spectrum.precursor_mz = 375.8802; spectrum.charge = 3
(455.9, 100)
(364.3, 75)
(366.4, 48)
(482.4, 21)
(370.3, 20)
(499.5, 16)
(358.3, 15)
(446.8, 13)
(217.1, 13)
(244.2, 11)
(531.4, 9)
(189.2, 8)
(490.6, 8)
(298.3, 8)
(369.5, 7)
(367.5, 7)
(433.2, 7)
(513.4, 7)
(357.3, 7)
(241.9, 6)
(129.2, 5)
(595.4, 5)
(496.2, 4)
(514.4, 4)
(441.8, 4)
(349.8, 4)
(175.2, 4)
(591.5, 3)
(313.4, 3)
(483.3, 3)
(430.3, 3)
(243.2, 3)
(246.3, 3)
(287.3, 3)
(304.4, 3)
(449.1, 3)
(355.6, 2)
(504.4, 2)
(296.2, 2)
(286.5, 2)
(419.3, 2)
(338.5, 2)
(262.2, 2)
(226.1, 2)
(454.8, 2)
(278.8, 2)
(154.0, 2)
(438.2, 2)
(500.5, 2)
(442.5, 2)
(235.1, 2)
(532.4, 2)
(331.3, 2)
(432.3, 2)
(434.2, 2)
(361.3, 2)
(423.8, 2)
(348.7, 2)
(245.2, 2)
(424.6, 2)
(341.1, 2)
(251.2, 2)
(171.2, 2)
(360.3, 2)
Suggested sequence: KTEATLTHPK (0.99)
PTMs: none
Elemental formula: C49H84N14O16
Calculated mass: 1124.6190 Da
Mass error: -0.2 ppm
Intensity explained: 33%
Residues the ladder does not order: T2-A4, T7-H8, P9-K10
Ion assignments:
- y2 +PK, 244.2
- y4 +TH, 482.4
- y5 +L, 595.4
- y9++, 499.5
- b4, 430.3
- b5 +T, 531.4
- b7-H2O++ or y3-NH3, 364.3
- b9++ or y9-H2O++, 490.6
- prec-H2O+++, 370.3
- y4 isotope, 483.3
- b5 isotope, 532.4

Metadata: Organisms in this study: Bathymodiolus thermophilus and Bathymodiolus azoricus. Recorded for this sample: material: gill tissue. The protease here was trypsin. Low-resolution MS/MS; allow 0.5 m/z on fragment masses.